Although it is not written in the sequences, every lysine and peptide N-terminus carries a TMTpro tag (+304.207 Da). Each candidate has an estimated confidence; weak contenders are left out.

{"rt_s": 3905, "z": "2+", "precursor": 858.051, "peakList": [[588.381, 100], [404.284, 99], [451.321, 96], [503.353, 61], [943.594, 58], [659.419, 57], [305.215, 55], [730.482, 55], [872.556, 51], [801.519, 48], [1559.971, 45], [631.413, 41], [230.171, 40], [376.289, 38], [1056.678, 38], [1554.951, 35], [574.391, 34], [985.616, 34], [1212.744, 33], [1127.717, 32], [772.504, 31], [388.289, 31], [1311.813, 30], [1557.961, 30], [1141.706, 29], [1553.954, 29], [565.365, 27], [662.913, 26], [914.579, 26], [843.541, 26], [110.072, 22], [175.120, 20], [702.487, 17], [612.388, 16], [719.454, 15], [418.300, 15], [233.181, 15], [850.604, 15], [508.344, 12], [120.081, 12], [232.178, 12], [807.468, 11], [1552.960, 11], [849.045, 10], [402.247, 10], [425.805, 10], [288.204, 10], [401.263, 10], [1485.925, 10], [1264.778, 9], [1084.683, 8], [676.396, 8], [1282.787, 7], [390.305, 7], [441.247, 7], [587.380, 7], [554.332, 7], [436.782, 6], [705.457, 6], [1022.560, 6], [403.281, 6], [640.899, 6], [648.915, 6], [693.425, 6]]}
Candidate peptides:
1. VVAGVAAALAHK: 99%
Modifications: only the fixed ones | Elemental formula: C66[13C]14H137N17[15N]4O19 | Intensity explained: 67% | Bond coverage: 11 of 11 | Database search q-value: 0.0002 | Order not fixed by the main ion series: none
Labelled peaks:
110.07 immonium H
305.22 intact tag
376.29 a1+
404.28 b1+
451.32 y1+
503.35 b2+
574.39 b3+
588.38 y2+
631.41 b4+
659.42 y3+
702.49 a5+
730.48 b5+
772.50 y4+
801.52 b6+
843.54 y5+
849.05 p-H2O++
872.56 b7+
914.58 y6+
943.59 b8+
985.62 y7+
1056.68 b9+
1084.68 y8+
1127.72 b10+
1141.71 y9+
1212.74 y10+
1264.78 b11+
1311.81 y11+

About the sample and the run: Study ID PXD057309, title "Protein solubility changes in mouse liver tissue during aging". Sample organism: Mus musculus. Recorded for this sample: run type: fraction series; material: liver; fraction: 22. Digestion protease: trypsin. The spectra come from Orbitrap Exploris 480, and fragmentation was by HCD.